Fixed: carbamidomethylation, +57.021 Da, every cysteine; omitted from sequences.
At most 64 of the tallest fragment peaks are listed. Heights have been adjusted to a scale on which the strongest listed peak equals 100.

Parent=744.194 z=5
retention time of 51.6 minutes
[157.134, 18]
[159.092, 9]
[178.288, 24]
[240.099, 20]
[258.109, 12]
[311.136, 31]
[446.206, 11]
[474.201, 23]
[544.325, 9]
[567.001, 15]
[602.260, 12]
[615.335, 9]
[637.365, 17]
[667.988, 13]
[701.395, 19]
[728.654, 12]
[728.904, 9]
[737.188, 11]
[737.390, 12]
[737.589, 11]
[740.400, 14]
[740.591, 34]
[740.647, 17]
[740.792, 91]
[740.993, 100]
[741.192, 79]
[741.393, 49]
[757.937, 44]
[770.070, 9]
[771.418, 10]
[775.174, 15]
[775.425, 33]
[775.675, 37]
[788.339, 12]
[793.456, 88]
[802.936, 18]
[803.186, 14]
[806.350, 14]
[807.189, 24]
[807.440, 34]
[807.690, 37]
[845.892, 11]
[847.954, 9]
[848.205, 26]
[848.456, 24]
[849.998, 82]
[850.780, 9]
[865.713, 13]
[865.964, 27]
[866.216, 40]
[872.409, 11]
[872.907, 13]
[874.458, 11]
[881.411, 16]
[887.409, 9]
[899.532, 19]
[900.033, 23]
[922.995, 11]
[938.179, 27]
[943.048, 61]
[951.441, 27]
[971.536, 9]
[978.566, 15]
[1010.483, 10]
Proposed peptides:
#1 EQAYQWVEEGKIDNAASVIALQWLQLHHQALK, probability 0.90
Chemical formula: C169H258N46O49 | Theoretical neutral mass: 3715.9111 Da | Share of listed intensity explained: 63% | Species: Escherichia coli | Residues the ladder does not order: E1-Q2, A3-W6, E8-N14, L24-K32
Ion assignments: y9++ at 544.325; y10++ at 637.365; y11++ at 701.395; y12++ at 757.937; y13++ at 793.456; y14++ at 849.998; y14+++ at 567.001; y15++ at 899.532; y16++ at 943.048; y17++ at 978.566; y25+++ at 938.179; b2 at 258.109; b6 at 806.350; b14++ at 845.892; b15++ at 881.411; b2-H2O at 240.099; b3-H2O at 311.136; b4-H2O at 474.201; b5-H2O at 602.260; b6-H2O at 788.339; b7-H2O at 887.409; b15-H2O++ at 872.409; b17-H2O++ at 951.441; parent-H2O^5 at 740.591; parent-NH3^5 at 740.792; immonium W at 159.092; parent-NH3^5 isotope at 740.993; parent-NH3^5 2nd isotope at 741.192; parent-NH3^5 3rd isotope at 741.393; b15-H2O++ isotope at 872.907; y15++ isotope at 900.033

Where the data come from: Organism: Escherichia coli. Sample conditions: fraction: peptide SEC fraction 6. Proteins were digested with trypsin. Instrument: Orbitrap Fusion Lumos; fragmentation: HCD.